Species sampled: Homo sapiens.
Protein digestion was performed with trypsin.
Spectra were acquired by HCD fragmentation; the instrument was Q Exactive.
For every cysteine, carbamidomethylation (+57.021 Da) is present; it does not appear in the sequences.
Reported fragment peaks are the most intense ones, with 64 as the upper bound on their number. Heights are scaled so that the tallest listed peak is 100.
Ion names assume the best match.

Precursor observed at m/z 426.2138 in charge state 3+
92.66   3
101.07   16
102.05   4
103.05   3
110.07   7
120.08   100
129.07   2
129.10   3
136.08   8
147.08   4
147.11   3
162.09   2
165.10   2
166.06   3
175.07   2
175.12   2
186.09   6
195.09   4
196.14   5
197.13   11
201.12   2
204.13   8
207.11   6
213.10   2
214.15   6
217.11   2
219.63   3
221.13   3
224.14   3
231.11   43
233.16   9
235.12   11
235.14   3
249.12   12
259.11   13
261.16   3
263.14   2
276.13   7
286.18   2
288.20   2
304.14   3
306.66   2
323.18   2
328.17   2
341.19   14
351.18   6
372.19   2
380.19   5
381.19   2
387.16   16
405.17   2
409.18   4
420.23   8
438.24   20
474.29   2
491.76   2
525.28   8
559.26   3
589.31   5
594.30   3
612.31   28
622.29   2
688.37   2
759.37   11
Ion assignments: y1 +K = 147.11; y2 +G = 204.13; y3 +H = 341.19; y4 +P = 438.24; y4++ = 219.63; y5 +S = 525.28; y5++ = 263.14; y6 +S = 612.31; y6++ = 306.66; y7 +F = 759.37; y7++ = 380.19; b3 +EFQ = 405.17; y1-H2O = 129.10; y3-H2O = 323.18; y4-H2O = 420.23; y6-H2O = 594.30; y9-H2O++ = 491.76; b2-H2O = 259.11; b3-H2O = 387.16; a1 = 102.05; a2 = 249.12; int SS-CO = 147.08; int SS = 175.07; int HG = 195.09; int LF-CO = 233.16; int PH = 235.12; int LF = 261.16; int FQ = 276.13; int SSPH = 409.18; Imm-Q = 101.07; Imm-H = 110.07; Imm-F = 120.08
Leading candidate: EFQLFSSPHGK
Probability: 0.99
Competing matches: none close
PTMs: none
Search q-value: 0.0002
Protein match: Serotransferrin (TF, P02787)
Precursor neutral mass: 1275.620 Da